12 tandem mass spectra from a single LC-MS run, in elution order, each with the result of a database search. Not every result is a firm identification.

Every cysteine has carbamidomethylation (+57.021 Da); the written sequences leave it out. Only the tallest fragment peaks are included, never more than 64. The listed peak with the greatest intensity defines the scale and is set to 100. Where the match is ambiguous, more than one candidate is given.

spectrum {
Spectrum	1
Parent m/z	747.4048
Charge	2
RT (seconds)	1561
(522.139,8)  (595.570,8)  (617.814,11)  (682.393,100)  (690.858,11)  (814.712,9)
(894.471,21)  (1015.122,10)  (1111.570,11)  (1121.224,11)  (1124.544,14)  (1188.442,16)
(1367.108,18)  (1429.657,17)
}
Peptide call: LKQETPDPPEALR (90%)
Chemical formula: C65H108N18O22
Share of listed intensity explained: 59%
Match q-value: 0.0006
Fragment assignments: y6 = 682.393, y8 +PD = 894.471, y10 +ET = 1124.544, y12 2+ +KQ = 690.858, y11-H2O 2+ = 617.814

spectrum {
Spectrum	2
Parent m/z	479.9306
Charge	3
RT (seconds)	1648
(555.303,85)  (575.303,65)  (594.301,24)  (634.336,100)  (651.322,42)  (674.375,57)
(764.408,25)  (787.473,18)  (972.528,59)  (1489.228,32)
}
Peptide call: AVSAHNALVAEVEK (90%)
Chemical formula: C62H104N18O21
Share of listed intensity explained: 85%
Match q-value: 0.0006
Fragment assignments: y5 = 575.303, y6 +V = 674.375, y9 +NAL = 972.528, y10 2+ +H = 555.303, y12 2+ +SA = 634.336, b7 = 651.322, b8 +L = 764.408

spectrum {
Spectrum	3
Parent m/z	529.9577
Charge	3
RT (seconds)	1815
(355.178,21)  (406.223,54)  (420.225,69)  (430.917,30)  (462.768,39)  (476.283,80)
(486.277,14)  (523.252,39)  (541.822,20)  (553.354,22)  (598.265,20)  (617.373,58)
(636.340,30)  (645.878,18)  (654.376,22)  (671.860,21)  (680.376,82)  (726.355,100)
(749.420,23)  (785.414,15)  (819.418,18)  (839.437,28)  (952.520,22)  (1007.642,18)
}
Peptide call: unassigned

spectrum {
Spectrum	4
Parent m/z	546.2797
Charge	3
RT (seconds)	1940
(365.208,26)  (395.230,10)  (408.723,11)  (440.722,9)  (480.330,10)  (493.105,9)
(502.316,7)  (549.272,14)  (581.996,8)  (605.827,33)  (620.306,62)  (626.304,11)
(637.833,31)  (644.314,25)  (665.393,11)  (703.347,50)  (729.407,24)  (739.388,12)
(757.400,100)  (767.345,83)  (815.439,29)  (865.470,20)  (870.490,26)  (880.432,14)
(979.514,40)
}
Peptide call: GAPHPPSLLM[Oxidation]ADTWK (90%)
Chemical formula: C74H113N19O21S
Share of listed intensity explained: 75%
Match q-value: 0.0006
Fragment assignments: y4 = 549.272, y5 +A = 620.306, y6 +M[Oxidation] = 767.345, y7 +L = 880.432, y7 2+ = 440.722, y11 2+ = 637.833, b7 = 644.314, b8 +L = 757.400, b9 +L = 870.490, y6-CH4SO = 703.347, y11-CH4SO 2+ = 605.827, b7-H2O = 626.304, b8-H2O = 739.388, a8 = 729.407, internal-PPSL = 395.230

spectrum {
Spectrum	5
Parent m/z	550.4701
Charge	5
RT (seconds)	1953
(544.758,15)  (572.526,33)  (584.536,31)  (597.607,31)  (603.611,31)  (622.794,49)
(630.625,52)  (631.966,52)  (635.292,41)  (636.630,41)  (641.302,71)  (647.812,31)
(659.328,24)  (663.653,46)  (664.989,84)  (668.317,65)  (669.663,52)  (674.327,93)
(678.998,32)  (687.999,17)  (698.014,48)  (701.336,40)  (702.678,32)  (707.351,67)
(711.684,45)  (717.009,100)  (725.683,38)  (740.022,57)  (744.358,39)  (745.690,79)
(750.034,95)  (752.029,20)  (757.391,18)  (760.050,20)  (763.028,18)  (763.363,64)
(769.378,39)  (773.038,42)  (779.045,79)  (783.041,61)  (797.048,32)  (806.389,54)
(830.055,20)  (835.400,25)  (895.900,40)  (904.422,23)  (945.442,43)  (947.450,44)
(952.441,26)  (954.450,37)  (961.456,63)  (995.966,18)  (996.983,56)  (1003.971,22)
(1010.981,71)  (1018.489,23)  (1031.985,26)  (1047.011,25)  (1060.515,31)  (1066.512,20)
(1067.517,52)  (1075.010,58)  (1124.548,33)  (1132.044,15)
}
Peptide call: unknown

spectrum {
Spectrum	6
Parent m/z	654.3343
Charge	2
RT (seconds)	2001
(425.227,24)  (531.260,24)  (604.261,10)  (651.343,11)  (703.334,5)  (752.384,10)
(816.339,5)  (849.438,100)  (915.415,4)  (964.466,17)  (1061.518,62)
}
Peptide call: FVPDPTFEEVK (99%)
Chemical formula: C62H90N12O19
Share of listed intensity explained: 97%
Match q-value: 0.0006
Fragment assignments: y5 = 651.343, y6 +T = 752.384, y7 +P = 849.438, y7 2+ = 425.227, y8 +D = 964.466, y9 +P = 1061.518, y9 2+ = 531.260, internal-PTFEE = 604.261, internal-PTFEEV = 703.334

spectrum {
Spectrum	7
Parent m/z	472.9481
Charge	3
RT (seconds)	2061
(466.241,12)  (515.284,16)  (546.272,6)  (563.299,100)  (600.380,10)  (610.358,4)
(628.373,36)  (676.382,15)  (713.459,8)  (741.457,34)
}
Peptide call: KASLDILLPYQR (90%)
Chemical formula: C65H109N17O18
Share of listed intensity explained: 100%
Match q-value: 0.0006
Fragment assignments: y3 +YQR = 466.241, y4 +P = 563.299, y5 +L = 676.382, b5 = 515.284, b6 +I = 628.373, b7 +L = 741.457, y4-NH3 = 546.272, b6-H2O = 610.358, a6 = 600.380, a7 = 713.459

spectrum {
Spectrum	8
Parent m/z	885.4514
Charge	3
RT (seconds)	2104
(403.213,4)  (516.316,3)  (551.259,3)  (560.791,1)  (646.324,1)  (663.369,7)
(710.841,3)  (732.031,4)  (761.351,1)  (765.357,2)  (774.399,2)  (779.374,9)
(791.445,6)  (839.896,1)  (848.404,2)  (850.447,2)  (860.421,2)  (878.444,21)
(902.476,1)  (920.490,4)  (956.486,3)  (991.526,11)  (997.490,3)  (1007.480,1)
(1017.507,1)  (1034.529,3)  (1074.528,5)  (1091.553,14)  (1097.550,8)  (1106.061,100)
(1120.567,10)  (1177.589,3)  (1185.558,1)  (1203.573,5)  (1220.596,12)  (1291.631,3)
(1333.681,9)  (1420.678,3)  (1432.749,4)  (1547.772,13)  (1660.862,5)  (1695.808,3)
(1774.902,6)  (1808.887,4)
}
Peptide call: none found

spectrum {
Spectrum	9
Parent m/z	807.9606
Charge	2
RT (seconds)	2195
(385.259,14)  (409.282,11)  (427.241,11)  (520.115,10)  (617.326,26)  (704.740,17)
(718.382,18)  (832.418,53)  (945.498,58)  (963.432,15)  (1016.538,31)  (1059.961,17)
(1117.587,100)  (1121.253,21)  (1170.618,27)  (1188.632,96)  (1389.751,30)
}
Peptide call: LISIATAINTGQGDLK (90%)
Chemical formula: C70H123N19O24
Share of listed intensity explained: 76%
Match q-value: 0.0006
Fragment assignments: y6 = 617.326, y7 +T = 718.382, y8 +N = 832.418, y9 +I = 945.498, y10 +A = 1016.538, y11 +T = 1117.587, y12 +A = 1188.632, y12-H2O = 1170.618, b4-H2O = 409.282

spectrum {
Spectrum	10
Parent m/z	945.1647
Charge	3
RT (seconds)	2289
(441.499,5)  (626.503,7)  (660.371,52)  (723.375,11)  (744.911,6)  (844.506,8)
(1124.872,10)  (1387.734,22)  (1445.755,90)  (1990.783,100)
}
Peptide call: IGGSLQDQVIYDVGNLKTPCRPFQK (60%)
Fragment assignments: y12 2+ = 723.375, b14 = 1445.755

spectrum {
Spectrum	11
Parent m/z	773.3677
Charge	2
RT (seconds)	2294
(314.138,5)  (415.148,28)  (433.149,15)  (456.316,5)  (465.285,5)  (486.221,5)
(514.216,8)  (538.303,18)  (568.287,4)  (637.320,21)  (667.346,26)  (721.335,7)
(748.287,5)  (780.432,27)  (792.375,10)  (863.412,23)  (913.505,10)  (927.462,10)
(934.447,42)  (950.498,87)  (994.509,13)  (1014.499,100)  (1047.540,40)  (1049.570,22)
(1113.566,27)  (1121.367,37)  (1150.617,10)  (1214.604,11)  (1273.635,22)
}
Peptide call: SDETVSM[Oxidation]IESYLR (90%)
Chemical formula: C64H104N16O26S
Share of listed intensity explained: 60%
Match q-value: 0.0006
Fragment assignments: y4 = 538.303, y5 +E = 667.346, y6 +I = 780.432, y7 +M[Oxidation] = 927.462, y8 +S = 1014.499, y9 +V = 1113.566, y10 +T = 1214.604, y8-CH4SO = 950.498, y9-CH4SO = 1049.570, y10-CH4SO = 1150.617, y12-NH3 2+ = 721.335, b4-H2O = 415.148, b5-H2O = 514.216, b7-H2O = 748.287

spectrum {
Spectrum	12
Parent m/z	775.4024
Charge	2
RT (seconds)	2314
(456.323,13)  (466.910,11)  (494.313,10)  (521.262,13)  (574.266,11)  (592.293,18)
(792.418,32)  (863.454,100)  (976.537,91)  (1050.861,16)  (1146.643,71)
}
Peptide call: SRSENIALQTSSTR (60%)
Fragment assignments: y7 = 792.418, y8 +A = 863.454, y9 +I = 976.537, b5 = 574.266

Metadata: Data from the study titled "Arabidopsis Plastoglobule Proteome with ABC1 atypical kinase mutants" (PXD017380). The sample originates from Arabidopsis thaliana. The sample: strain: Col-0; time: 2.5 weeks growth; medium: soil, 16 hour photoperiod. Digested with trypsin. Measured on Q Exactive.